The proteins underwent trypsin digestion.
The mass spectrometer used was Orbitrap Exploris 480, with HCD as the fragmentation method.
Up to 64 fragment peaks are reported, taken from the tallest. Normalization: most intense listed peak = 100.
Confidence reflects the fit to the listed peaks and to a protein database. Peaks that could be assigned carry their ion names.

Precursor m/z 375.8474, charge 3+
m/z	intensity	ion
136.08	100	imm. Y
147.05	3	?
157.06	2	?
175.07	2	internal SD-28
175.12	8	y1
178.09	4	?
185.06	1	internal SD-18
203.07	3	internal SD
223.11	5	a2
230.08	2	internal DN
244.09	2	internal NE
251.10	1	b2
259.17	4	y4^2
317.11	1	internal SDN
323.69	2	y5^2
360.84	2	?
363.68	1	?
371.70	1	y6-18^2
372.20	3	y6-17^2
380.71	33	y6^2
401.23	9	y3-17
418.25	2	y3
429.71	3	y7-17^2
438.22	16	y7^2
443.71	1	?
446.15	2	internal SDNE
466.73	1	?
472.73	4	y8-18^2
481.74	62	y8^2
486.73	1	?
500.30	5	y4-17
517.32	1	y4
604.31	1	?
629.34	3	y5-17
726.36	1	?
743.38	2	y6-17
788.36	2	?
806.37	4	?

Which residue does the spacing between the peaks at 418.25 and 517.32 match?
Difference 99.07, in line with valine (V) (residue mass 99.07).

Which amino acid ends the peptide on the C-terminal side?
Arginine [R].

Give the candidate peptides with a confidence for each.
YSDNEVSRR
Probability: 0.99

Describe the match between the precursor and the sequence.
A theoretical m/z of 375.8476 puts the error at -0.6 ppm.

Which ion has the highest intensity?
Identity of m/z 136.08: imm. Y - the immonium ion of tyrosine.

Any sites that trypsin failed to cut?
Uncut after R8; total 1.

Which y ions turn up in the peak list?
y1, y3, y4, y5, y6, y7 and y8.